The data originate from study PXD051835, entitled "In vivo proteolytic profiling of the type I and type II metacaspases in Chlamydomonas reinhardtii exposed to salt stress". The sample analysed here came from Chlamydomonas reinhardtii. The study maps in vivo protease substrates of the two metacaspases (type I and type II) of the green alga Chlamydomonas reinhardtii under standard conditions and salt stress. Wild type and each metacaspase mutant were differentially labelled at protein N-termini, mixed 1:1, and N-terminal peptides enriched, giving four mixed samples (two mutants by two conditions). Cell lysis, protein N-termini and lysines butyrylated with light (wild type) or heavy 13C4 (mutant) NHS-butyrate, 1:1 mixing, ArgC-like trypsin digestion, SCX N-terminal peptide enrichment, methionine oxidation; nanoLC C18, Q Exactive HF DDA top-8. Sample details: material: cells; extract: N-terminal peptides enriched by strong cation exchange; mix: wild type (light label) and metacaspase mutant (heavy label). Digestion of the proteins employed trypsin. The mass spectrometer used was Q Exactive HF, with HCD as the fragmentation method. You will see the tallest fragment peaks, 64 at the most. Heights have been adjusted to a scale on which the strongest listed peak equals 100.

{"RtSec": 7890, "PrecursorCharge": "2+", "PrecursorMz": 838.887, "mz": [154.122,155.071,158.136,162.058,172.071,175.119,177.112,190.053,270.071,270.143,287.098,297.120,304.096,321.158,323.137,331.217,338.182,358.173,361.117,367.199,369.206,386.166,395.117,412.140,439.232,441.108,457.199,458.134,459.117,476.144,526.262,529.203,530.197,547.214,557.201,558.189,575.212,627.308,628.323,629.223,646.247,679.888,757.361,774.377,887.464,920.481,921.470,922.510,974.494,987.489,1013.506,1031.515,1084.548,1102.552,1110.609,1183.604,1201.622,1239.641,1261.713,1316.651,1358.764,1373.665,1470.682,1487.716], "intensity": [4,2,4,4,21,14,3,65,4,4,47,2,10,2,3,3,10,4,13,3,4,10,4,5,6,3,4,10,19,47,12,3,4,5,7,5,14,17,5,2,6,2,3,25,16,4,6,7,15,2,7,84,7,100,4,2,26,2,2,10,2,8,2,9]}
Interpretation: (ac)-M(ox)NGDVAGSLFTSTYR
Match probability: 0.99
Monoisotopic mass: 1675.7512 Da; Share of listed intensity explained: 87%; Backbone bonds with an ion: 14 of 14; Source protein: Parkin-co-regulated gene product (PACRG, B1B601); Position in protein: 1-15; Protein's organism: Chlamydomonas reinhardtii; Residues whose order the peaks leave open: none
Peak identities: 162.058 (a1+) | 172.071 (internal NG) | 175.119 (y1+) | 190.053 (b1+) | 287.098 (internal NGD) | 297.120 (b3-CH4SO+) | 304.096 (b2+) | 321.158 (y2-NH3+) | 338.182 (y2+) | 361.117 (b3+) | 386.166 (internal NGDV) | 439.232 (y3+) | 458.134 (b4-H2O+) | 459.117 (b4-NH3+) | 476.144 (b4+) | 526.262 (y4+) | 547.214 (a5+) | 557.201 (b5-H2O+) | 558.189 (b5-NH3+) | 575.212 (b5+) | 627.308 (y5+) | 629.223 (b6-NH3+) | 646.247 (b6+) | 774.377 (y6+) | 887.464 (y7+) | 974.494 (y8+) | 1013.506 (y9-H2O+) | 1031.515 (y9+) | 1084.548 (y10-H2O+) | 1102.552 (y10+) | 1183.604 (y11-H2O+) | 1201.622 (y11+) | 1316.651 (y12+) | 1373.665 (y13+) | 1470.682 (y14-NH3+) | 1487.716 (y14+)